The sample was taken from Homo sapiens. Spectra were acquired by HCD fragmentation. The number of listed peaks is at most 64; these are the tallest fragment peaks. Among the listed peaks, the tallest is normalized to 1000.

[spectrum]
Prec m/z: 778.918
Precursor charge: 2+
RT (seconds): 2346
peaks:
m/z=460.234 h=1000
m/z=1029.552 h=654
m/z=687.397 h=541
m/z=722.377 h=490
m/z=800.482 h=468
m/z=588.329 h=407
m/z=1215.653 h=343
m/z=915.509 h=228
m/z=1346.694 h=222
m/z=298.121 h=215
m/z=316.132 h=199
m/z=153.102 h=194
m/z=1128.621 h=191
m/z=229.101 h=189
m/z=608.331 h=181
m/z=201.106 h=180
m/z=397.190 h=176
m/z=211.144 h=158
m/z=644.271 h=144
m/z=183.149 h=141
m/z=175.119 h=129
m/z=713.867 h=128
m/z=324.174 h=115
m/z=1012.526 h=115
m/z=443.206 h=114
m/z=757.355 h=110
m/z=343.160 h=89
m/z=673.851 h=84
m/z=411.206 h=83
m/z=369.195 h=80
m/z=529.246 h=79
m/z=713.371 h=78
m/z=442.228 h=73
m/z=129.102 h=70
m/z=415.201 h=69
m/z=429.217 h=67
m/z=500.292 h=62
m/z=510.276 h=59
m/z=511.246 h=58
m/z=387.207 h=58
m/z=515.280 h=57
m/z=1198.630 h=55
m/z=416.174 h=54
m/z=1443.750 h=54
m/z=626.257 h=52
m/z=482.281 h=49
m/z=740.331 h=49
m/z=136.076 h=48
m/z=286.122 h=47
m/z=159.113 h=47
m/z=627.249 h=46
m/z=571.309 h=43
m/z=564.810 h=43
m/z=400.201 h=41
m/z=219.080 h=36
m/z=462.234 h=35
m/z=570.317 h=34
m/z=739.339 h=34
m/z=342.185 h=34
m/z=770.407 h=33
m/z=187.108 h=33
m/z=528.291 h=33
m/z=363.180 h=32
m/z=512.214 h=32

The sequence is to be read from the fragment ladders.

Precursor m/z 778.918 at 2+ works out to 1555.821 Da neutral mass.

y-ion series, C-terminus onward, starting at 19.018 (water plus a proton):
y1 175.119: +156.101 = R
y3 363.180: +188.061 = a gap that could be G + M, or S + T
y4 460.234: +97.054 = P
y5 588.329: +128.095 = K
y6 687.397: +99.068 = V
y7 800.482: +113.085 = L/I
y8 915.509: +115.027 = D
y9 1029.552: +114.043 = N
y10 1128.621: +99.069 = V
y11 1215.653: +87.032 = S
y12 1346.694: +131.041 = M
y13 1443.750: +97.056 = P
Last y -> MH+ (whole peptide): 113.08 = L/I

b-ion series, N-terminus onward, starting at 1.007 (a proton):
b2 211.144: +210.137 = a gap that could be L/I + P
b3 342.185: +131.041 = M
b4 429.217: +87.032 = S
b5 528.291: +99.074 = V
b7 757.355: +229.064 = a gap that could be D + N

The steps fix LPMSVNDLVKP[188.061]R, where a mass stands for residues that they leave open. Any L could be I.

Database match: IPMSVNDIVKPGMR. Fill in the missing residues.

188.061 = GM (calculated 188.062)
Total: 1555.821 Da calculated, 1555.821 Da from the precursor.

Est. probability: 0.99
Fragment ions:
y4: 460.234
y9: 1029.552
y6: 687.397
y13++: 722.377
y7: 800.482
y5: 588.329
y11: 1215.653
y8: 915.509
y12: 1346.694
internal PMS-H2O: 298.121
internal PMS: 316.132
y10: 1128.621
internal PM: 229.101
y11++: 608.331
internal PM-CO: 201.106
b2: 211.144
internal PMSVND: 644.271
a2: 183.149
y1: 175.119
y13-NH3++: 713.867
b3-H2O: 324.174
y9-NH3: 1012.526
y4-NH3: 443.206
b7: 757.355
internal NDI: 343.160
y12++: 673.851
b4-H2O: 411.206
internal PMSVN: 529.246
y13-H2O++: 713.371
internal VNDI: 442.228
internal PMSV: 415.201
b4: 429.217
a5: 500.292
b5-H2O: 510.276
y9++: 515.280
y11-NH3: 1198.630
y13: 1443.750
b7-NH3: 740.331
internal PGM: 286.122
internal SV-CO: 159.113
y10++: 564.810
internal MS: 219.080
b7-H2O: 739.339
b3: 342.185
prec-NH3++: 770.407
internal SV: 187.108
b5: 528.291
y3: 363.180